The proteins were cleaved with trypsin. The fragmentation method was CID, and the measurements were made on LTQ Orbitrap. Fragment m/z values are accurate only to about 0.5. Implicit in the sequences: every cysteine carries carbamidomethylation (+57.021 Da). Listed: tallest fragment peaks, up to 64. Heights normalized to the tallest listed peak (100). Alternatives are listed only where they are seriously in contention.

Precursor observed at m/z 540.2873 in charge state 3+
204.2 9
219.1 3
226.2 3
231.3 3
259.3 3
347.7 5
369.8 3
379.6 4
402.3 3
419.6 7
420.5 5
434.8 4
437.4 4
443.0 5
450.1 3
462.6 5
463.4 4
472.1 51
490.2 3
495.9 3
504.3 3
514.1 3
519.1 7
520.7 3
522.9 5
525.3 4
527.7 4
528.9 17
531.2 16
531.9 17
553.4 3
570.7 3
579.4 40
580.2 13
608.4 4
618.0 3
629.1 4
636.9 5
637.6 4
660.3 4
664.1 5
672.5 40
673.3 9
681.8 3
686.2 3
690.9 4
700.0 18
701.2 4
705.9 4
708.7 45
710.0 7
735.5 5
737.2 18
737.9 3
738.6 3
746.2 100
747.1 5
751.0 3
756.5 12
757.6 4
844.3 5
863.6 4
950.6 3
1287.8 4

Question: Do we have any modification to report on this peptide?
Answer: None to report.

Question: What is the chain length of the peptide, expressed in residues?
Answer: 15 residues long.

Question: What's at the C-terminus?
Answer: It is lysine (K).

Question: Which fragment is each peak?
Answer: y2+ (204.2), y5+ (531.2), y7+ (756.5), y11++ (579.4), y12++ (636.9), y13++ (672.5), y14++ (746.2), b7+ (735.5), b8+ (863.6), b13++ (708.7), b2-NH3+ (259.3), b9-H2O++ (472.1), b14++ or y14-H2O++ (737.2), y7+ isotope (757.6)

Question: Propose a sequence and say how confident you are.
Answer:
  KFADSGEKPKPTEGK	very strong

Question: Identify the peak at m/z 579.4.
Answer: At m/z 579.4: y11++, corresponding to the last 11 residues (SGEKPKPTEGK), charge 2+.